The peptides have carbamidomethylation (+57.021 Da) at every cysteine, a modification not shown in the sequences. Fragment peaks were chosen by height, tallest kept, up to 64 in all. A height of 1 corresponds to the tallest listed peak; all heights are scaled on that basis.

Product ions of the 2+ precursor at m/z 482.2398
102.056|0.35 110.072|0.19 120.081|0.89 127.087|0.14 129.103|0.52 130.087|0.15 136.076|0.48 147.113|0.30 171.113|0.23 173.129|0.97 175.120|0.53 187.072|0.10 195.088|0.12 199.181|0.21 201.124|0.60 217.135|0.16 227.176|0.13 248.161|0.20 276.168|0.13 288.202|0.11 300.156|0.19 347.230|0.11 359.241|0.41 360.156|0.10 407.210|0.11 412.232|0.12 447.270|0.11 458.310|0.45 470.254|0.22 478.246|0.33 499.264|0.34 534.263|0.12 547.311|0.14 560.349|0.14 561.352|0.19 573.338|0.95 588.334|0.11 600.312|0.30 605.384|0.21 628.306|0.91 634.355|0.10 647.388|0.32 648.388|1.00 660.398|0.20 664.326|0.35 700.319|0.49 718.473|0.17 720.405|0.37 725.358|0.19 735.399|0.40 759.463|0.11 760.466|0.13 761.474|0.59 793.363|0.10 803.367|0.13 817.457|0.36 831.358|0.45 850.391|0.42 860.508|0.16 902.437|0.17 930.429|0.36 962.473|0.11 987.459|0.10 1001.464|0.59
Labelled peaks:
- y1, 175.120
- y2, 276.168
- y3, 407.210
- y4, 478.246
- y5, 664.326
- y6, 793.363
- y7, 850.391
- b2, 171.113
- b3, 300.156
- Imm-E, 102.056
Match: LGEWAMTR (90%)
Chemical formula: C42H66N12O12S | Bond coverage: 7 of 7 | Observed mass: 962.465 Da

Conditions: The sample is from Enterobacter cloacae. Experimental condition: strain: ATCC 23355; material: cell lysate; extract: streptavidin enrichment of click-labelled proteins. Protease: trypsin. Data acquired on Q Exactive Plus. Where isotope peaks gave a fragment's charge, it was converted to its singly charged m/z.